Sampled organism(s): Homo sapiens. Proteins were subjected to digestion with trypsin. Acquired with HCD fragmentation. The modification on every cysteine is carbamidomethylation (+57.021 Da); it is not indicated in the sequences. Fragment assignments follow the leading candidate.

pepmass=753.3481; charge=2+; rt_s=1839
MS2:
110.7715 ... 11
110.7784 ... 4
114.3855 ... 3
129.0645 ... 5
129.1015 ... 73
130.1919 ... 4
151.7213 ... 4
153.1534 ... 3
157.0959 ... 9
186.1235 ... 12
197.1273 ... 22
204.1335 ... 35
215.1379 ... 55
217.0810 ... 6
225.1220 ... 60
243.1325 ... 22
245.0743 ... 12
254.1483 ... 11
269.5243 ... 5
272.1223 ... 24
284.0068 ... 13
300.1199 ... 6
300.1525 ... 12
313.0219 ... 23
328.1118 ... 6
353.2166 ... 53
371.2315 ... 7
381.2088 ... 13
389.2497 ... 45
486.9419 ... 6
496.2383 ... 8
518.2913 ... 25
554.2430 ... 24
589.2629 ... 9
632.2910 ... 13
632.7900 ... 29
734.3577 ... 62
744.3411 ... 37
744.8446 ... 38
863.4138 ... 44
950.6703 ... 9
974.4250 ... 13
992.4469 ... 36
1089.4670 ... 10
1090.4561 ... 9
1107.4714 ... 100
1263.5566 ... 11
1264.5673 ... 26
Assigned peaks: 204.1335 is y2 +GK; 389.2497 is y4 +GK; 518.2913 is y5 +E; 734.3577 is y7 +SE; 863.4138 is y8 +E; 992.4469 is y9 +Q[+0.9840]; 1107.4714 is y10 +D; 554.2430 is y10^2; 1263.5566 is y12 +GV; 632.2910 is y12^2; 243.1325 is b2 +EL; 300.1525 is b3 +G; 129.1015 is y1-18; 186.1235 is y2-18; 974.4250 is y9-18; 1089.4670 is y10-18; 1090.4561 is y10-17; 225.1220 is b2-18; 381.2088 is b4-18; 496.2383 is b5-18; 215.1379 is a2; 744.3411 is precursor-18^2; 744.8446 is precursor-17^2; 157.0959 is internal GV; 217.0810 is internal ES; 245.0743 is internal DQ[+0.9840]; 272.1223 is internal GVD
Match: ELGVDQ[+0.9840]ESEEGKGK (confidence 99%)
Molecular formula: C61H100N16O28 | Calculated monoisotopic mass: 1504.6893 Da | Protein: Calpain-3 (CAPN3, P20807) | Measured neutral mass: 1504.682 Da